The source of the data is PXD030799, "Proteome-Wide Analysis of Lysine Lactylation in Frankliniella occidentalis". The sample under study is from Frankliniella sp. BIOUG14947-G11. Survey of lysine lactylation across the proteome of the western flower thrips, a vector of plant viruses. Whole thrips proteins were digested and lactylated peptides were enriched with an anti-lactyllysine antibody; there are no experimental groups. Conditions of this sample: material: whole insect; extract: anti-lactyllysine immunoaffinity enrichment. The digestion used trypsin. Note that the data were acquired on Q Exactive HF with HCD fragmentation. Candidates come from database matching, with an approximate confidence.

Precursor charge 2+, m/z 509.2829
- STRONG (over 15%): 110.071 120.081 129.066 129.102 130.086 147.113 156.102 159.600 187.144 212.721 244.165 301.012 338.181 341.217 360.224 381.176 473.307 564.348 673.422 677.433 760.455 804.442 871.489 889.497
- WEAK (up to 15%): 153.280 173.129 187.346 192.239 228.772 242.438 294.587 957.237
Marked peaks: 129.066: b2 | 129.102: y1-18 | 130.086: y1-17 | 147.113: y1 | 360.224: y3 | 473.307: y4 | 673.422: y5 | 760.455: y6 | 871.489: y7-18 | 889.497: y7
Best candidate: GAESK(lac)LNVK 90%
Theoretical neutral mass: 1016.5502 Da
Mass error: +1.0 ppm
Bond coverage: 6 of 8